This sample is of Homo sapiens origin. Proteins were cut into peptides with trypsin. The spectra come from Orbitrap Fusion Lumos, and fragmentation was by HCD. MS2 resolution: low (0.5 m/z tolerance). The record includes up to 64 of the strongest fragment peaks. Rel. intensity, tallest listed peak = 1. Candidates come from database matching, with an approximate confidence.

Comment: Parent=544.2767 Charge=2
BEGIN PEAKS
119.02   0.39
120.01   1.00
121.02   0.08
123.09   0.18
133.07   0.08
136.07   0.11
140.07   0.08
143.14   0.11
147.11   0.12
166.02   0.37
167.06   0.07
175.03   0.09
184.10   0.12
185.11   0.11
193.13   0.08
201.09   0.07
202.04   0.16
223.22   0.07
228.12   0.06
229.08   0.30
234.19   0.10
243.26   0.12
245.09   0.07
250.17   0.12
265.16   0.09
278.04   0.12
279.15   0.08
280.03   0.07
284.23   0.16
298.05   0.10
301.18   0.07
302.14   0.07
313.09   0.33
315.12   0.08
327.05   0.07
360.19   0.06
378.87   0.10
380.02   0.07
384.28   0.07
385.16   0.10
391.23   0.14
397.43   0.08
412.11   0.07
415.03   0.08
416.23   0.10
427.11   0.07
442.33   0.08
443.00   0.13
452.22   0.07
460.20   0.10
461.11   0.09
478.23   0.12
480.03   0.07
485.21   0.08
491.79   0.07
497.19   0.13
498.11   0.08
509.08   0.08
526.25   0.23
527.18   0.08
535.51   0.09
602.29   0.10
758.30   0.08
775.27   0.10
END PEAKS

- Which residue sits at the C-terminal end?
  The residue is phenylalanine (F).

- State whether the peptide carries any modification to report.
  No modification to report.

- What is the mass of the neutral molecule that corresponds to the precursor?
  1086.539 Da, which is the difference m/z − 1.00728 multiplied by 2.

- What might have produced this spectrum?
  YNLSPSIFF
Posterior probability: 0.98

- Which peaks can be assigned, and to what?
  120.01 [immonium F] | 166.02 [y1] | 278.04 [b2] | 313.09 [y2] | 391.23 [b3] | 460.20 [b4-H2O] | 478.23 [b4] | 535.51 [p-H2O(2+)] | 758.30 [b7-NH3] | 775.27 [b7]

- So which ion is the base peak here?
  The ion at m/z 120.01 is immonium F, corresponding to the immonium ion of phenylalanine.